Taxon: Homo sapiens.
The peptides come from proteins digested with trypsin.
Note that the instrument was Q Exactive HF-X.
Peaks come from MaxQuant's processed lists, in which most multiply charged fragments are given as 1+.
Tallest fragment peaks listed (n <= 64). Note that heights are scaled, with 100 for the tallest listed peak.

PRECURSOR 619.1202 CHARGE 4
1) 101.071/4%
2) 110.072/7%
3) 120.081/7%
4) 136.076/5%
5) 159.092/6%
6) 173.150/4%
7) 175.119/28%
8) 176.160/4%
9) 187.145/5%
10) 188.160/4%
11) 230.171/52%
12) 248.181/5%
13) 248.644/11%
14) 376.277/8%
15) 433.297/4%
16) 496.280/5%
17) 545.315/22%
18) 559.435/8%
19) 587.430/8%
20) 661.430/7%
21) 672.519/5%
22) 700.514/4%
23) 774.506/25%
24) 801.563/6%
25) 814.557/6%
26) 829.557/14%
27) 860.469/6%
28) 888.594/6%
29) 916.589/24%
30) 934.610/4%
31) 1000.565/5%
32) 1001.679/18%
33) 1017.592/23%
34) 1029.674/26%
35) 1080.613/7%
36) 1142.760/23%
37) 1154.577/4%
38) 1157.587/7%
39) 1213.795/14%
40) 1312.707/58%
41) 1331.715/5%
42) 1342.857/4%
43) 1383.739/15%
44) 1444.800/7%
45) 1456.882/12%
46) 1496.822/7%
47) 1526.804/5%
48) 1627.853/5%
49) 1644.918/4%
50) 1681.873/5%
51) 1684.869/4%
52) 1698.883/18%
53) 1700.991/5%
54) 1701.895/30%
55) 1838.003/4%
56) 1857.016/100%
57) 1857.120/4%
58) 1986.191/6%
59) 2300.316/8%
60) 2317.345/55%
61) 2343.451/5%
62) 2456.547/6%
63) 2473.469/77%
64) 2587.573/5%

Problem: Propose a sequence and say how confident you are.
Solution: [+229.1629]-K[+229.1629]LESILAQDQDLK[+229.1629]ER (confidence 99%)

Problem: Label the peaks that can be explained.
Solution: p = 2473.469, tag ion = 230.171, y1 = 175.119, b5 = 1029.674, y4 = 774.506, b4 = 916.589, b6 = 1142.760, y6 = 1017.592, a5 = 1001.679, b3 = 829.557, b7 = 1213.795, b9 = 1456.882, b1 = 587.430, a1 = 559.435, y10 = 1444.800, a4 = 888.594, a3 = 801.563, y9 = 1331.715, a2 = 672.519, y6-NH3 = 1000.565, b2 = 700.514, Imm-Q = 101.071, y12 = 1644.918

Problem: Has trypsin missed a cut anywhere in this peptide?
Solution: Number missed: 2, directly after K1 and K13.

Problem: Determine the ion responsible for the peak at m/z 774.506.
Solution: Identity of m/z 774.506: y4 - the last 4 residues (LKER), charge 1+.

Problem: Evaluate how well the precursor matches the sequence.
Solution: Error -0.1 ppm vs. calculated m/z 619.1203.

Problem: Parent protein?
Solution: Probable ATP-dependent RNA helicase DDX10 (DDX10, Q13206), residues 453 to 467.